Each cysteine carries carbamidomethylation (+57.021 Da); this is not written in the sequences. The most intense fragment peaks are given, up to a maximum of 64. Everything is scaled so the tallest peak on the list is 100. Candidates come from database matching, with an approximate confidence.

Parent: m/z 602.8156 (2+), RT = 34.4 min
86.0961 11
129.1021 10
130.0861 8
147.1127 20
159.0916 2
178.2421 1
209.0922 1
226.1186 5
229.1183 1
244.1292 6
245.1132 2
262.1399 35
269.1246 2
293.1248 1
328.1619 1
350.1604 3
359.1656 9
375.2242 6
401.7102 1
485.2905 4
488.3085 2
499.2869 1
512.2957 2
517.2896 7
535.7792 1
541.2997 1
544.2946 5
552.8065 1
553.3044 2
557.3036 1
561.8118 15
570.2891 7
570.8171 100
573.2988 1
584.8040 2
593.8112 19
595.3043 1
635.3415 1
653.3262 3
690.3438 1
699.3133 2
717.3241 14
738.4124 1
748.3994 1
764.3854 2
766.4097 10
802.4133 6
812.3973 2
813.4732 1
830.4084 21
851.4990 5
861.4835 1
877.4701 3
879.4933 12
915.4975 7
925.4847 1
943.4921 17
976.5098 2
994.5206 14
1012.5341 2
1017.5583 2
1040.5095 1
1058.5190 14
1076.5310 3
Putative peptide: [Acetyl]-ERIEM[Oxidation]LIDK (confidence 80%)
Neutral mass: 1203.617 Da
Ion assignments:
- imm(L/I), 86.0961
- y1-H2O, 129.1021
- y1-NH3, 130.0861
- y1, 147.1127
- int ID, 229.1183
- y2-H2O, 244.1292
- y2-NH3, 245.1132
- y2, 262.1399
- b2, 328.1619
- b5-H2O 2+, 350.1604
- b5 2+, 359.1656
- y3, 375.2242
- y8-CH4SO 2+, 485.2905
- y4, 488.3085
- y8 2+, 517.2896
- b4, 570.2891
- prec-CH4SO 2+, 570.8171
- prec-H2O 2+, 593.8112
- y5, 635.3415
- b5-CH4SO, 653.3262
- b5-H2O, 699.3133
- b5, 717.3241
- y6, 764.3854
- b6-CH4SO, 766.4097
- a6, 802.4133
- b6-H2O, 812.3973
- y7-CH4SO, 813.4732
- b6, 830.4084
- y7, 877.4701
- b7-CH4SO, 879.4933
- a7, 915.4975
- b7-H2O, 925.4847
- b7, 943.4921
- b8-CH4SO, 994.5206
- b8-H2O, 1040.5095
- b8, 1058.5190

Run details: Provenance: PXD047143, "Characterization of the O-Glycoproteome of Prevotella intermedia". Sample source (organism): Prevotella intermedia ATCC 25611 = DSM 20706. Conditions of this sample: strain: ATCC 25611. The proteins were cleaved with trypsin. Instrument: Orbitrap Fusion Lumos; fragmentation: HCD.